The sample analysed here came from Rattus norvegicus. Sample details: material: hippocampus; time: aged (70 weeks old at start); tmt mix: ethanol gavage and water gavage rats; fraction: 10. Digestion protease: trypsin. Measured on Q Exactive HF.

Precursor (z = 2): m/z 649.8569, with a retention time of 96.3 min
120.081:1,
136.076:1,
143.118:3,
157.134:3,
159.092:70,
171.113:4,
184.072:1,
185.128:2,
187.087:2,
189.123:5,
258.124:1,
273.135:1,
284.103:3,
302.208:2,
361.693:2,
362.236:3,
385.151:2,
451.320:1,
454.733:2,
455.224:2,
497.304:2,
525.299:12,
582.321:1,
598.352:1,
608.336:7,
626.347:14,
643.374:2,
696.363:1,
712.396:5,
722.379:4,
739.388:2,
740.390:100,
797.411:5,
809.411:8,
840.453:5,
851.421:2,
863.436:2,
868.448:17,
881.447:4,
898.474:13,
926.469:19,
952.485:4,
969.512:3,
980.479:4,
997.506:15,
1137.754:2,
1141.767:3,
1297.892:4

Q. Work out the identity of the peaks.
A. {"189.123": "y2", "302.208": "y3", "362.236": "b1", "525.299": "b2", "626.347": "b3", "740.390": "b4", "926.469": "b5", "997.506": "b6", "171.113": "y2-H2O", "608.336": "b3-H2O", "722.379": "b4-H2O", "980.479": "b6-NH3", "497.304": "a2", "598.352": "a3", "712.396": "a4", "898.474": "a5", "969.512": "a6", "157.134": "int. AI-CO", "185.128": "int. AI", "258.124": "int. WA", "136.076": "imm Y", "159.092": "imm W"}

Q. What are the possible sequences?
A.
* [+304.2071]-GYTNWAIGL 99%